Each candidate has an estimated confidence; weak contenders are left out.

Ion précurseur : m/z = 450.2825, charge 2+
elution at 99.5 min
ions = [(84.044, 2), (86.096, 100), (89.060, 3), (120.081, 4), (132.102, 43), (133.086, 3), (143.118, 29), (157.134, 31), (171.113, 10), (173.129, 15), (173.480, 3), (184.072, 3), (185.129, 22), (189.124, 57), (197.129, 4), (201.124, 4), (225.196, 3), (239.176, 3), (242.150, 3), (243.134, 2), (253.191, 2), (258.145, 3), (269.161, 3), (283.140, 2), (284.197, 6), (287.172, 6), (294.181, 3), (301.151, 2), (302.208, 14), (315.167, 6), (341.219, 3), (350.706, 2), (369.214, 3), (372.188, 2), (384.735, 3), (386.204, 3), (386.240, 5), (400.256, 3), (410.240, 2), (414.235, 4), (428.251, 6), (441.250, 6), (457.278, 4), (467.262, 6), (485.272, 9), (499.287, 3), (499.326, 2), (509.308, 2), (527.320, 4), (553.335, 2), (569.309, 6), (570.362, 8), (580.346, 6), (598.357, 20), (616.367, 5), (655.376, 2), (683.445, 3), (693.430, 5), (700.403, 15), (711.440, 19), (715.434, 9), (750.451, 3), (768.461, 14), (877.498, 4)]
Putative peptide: AIVGSGILGL
Confidence: 99%
Chemical formula: C41H74N10O12; Monoisotopic mass: 898.5488 Da; Bond coverage: 8 of 9; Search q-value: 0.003; Protein match: Sodium-coupled neutral amino acid symporter 2 (SLC38A2, Q96QD8); Order not shown by the fragments: A1-I2
Matched peaks: 132.102 (y1 +L) | 189.124 (y2 +G) | 302.208 (y3 +L) | 616.367 (y7) | 715.434 (y8 +V) | 185.129 (b2 +AI) | 284.197 (b3 +V) | 341.219 (b4 +G) | 428.251 (b5 +S) | 485.272 (b6 +G) | 598.357 (b7 +I) | 711.440 (b8 +L) | 768.461 (b9 +G) | 171.113 (y2-H2O) | 410.240 (b5-H2O) | 467.262 (b6-H2O) | 580.346 (b7-H2O) | 693.430 (b8-H2O) | 750.451 (b9-H2O) | 157.134 (a2) | 400.256 (a5) | 457.278 (a6) | 570.362 (a7) | 683.445 (a8) | 258.145 (internal SGI) | 301.151 (internal VGSG) | 315.167 (internal GSGI) | 86.096 (imm L/I)

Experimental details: In terms of species, the sample is from Homo sapiens. Experimental condition: run type: fraction series; strain: SK-N-MC expressing HLA-A*02:01; material: cells; health: Ewing sarcoma; treatment: interferon gamma; dose: 100 IU/mL; time: 24 h; extract: HLA class I peptides (bb7.2 immunoprecipitation); fraction: 2. The peptides under study were measured in the absence of a protease digestion step. MS2 spectra: HCD, acquired on Orbitrap Fusion.